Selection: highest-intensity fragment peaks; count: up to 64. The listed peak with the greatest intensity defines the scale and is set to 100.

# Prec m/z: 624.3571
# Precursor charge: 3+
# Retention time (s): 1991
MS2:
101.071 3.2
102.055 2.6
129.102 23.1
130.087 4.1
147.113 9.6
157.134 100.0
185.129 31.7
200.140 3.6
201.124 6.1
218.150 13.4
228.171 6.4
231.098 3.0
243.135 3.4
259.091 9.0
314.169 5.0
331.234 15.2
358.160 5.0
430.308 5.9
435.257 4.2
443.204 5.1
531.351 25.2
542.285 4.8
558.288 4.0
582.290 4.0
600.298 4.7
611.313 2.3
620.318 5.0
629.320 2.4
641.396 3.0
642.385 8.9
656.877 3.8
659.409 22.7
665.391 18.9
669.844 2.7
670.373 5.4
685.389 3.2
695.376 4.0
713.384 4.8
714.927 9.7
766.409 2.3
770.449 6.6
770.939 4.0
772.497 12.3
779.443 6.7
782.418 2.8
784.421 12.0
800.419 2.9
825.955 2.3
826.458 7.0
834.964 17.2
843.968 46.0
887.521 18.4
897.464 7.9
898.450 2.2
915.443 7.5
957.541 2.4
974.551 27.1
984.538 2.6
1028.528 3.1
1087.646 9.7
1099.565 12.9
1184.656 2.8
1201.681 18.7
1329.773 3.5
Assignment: AIEEVKNLSDLQTVLAK
Estimated confidence: 99%
Also possible: none
Monoisotopic mass: 1870.0411 Da; Error: +4.4 ppm; Explained intensity: 87%; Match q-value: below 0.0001; Species: Cellulophaga lytica; Observed mass: 1870.049 Da
Peak annotations:
| m/z | ion |
|---|---|
| 101.071 | imm(Q) |
| 102.055 | imm(E) |
| 129.102 | y1-H2O+ |
| 130.087 | y1-NH3+ |
| 147.113 | y1+ |
| 157.134 | a2+ |
| 185.129 | b2+ |
| 200.140 | y2-H2O+ |
| 201.124 | y2-NH3+ |
| 218.150 | y2+ |
| 228.171 | internal VK |
| 231.098 | internal EE-CO |
| 243.135 | internal IE |
| 259.091 | internal EE |
| 314.169 | b3+ |
| 331.234 | y3+ |
| 358.160 | internal EEV |
| 430.308 | y4+ |
| 435.257 | y8-H2O++ |
| 531.351 | y5+ |
| 542.285 | b5+ |
| 641.396 | y6-H2O+ |
| 642.385 | y6-NH3+ |
| 656.877 | y12-NH3++ |
| 659.409 | y6+ |
| 665.391 | y12++ |
| 670.373 | b6+ |
| 714.927 | y13++ |
| 766.409 | b7-H2O+ |
| 770.449 | y14-H2O++ |
| 770.939 | y14-NH3++ |
| 772.497 | y7+ |
| 779.443 | y14++ |
| 784.421 | b7+ |
| 834.964 | y15-H2O++ |
| 843.968 | y15++ |
| 887.521 | y8+ |
| 974.551 | y9+ |
| 984.538 | b9+ |
| 1087.646 | y10+ |
| 1099.565 | b10+ |
| 1184.656 | y11-NH3+ |
| 1201.681 | y11+ |
| 1329.773 | y12+ |

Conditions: Species in the dataset: Cellulophaga lytica and Pseudosulfitobacter pseudonitzschiae. The peptides come from proteins digested with trypsin. Acquired on Orbitrap Exploris 480 with HCD.